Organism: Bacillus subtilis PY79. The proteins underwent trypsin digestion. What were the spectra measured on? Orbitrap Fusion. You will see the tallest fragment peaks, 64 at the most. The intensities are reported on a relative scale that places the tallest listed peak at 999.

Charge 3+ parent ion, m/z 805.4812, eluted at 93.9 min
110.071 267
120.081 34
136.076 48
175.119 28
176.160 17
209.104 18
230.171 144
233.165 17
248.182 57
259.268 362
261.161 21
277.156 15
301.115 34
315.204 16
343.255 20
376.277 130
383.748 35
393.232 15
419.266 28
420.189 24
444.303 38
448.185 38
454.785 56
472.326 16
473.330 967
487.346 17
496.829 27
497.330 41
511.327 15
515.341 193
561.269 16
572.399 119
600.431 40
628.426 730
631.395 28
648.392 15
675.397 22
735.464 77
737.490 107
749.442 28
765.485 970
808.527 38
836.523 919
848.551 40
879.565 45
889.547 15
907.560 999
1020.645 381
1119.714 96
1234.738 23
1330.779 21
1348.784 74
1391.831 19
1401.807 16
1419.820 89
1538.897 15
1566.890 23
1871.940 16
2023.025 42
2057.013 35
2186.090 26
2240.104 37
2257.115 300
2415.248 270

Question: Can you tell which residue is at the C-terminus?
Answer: Lysine (K).

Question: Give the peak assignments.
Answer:
- 376.277: y1
- 473.330: y2
- 572.399: y3
- 735.464: y4
- 848.551: y5
- 343.255: b1
- 444.303: b2
- 515.341: b3
- 628.426: b4
- 765.485: b5
- 836.523: b6
- 907.560: b7
- 1020.645: b8
- 1119.714: b9
- 1234.738: b10
- 1348.784: b12
- 1419.820: b13
- 1566.890: b14
- 497.330: b3-18
- 889.547: b7-18
- 1330.779: b12-18
- 1401.807: b13-18
- 487.346: a3
- 600.431: a4
- 737.490: a5
- 808.527: a6
- 879.565: a7
- 1391.831: a13
- 1538.897: a14
- 209.104: internal HA
- 233.165: internal FL-28
- 261.161: internal FL
- 277.156: internal LY
- 301.115: internal N[Deamidated]GGA
- 110.071: immonium H
- 120.081: immonium F
- 136.076: immonium Y
- 230.171: intact tag

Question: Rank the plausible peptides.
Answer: {"[TMT6plex]-LTALHAALVN[Deamidated]GGAFLYVPK[TMT6plex]": "98%"}

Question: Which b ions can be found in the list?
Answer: b1, b2, b3, b4, b5, b6, b7, b8, b9, b10, b12, b13 and b14.